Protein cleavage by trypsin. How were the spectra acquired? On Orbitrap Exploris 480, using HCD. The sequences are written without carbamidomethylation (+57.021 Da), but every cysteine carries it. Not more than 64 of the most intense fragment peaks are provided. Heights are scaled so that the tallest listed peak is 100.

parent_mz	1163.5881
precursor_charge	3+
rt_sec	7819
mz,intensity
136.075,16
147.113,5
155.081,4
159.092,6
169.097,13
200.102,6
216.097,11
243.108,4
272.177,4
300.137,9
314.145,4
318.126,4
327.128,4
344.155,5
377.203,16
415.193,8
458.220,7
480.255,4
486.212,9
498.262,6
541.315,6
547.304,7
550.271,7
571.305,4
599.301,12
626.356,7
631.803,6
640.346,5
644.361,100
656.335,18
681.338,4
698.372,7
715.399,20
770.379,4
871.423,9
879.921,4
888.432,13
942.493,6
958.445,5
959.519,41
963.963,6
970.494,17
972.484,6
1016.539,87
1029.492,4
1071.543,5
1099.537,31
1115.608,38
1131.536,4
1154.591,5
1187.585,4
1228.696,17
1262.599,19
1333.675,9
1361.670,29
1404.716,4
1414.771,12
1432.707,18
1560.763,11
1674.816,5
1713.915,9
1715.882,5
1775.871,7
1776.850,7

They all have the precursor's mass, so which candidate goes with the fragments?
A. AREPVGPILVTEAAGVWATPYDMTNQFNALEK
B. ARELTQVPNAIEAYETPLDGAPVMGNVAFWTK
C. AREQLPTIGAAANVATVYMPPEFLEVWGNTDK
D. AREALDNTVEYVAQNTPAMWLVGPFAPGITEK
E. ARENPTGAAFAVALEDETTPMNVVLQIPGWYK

AREALDNTVEYVAQNTPAMWLVGPFAPGITEK, choice D. Matching b and y ions: 1 for A, 2 for B, 1 for C, 28 for D and 1 for E.

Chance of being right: 99%
What each peak is: 136.075: immonium Y | 147.113: y1 | 155.081: GP internal | 159.092: immonium W | 169.097: PA internal | 200.102: AQ internal | 216.097: NT internal | 243.108: QN internal | 300.137: PAM internal | 314.145: AQN internal | 318.126: MW internal | 344.155: QNT internal | 377.203: y3 | 415.193: AQNT internal | 541.315: b5 | 547.304: y5 | 550.271: b10^2 | 599.301: PAMWL internal | 626.356: y6-H2O | 631.803: b11^2 | 644.361: y6 | 656.335: b6 | 681.338: b12^2 | 698.372: y7-NH3 | 715.399: y7 | 770.379: b7 | 871.423: b8 | 879.921: b16-NH3^2 | 888.432: b16^2 | 942.493: y9-NH3 | 959.519: y9 | 963.963: b18-NH3^2 | 970.494: b9 | 972.484: b18^2 | 1016.539: y10 | 1029.492: b19-NH3^2 | 1071.543: a10 | 1099.537: b10 | 1115.608: y11 | 1187.585: b21^2 | 1228.696: y12 | 1262.599: b11 | 1333.675: a12 | 1361.670: b12 | 1404.716: a13 | 1414.771: y13 | 1432.707: b13 | 1560.763: b14 | 1674.816: b15 | 1713.915: y16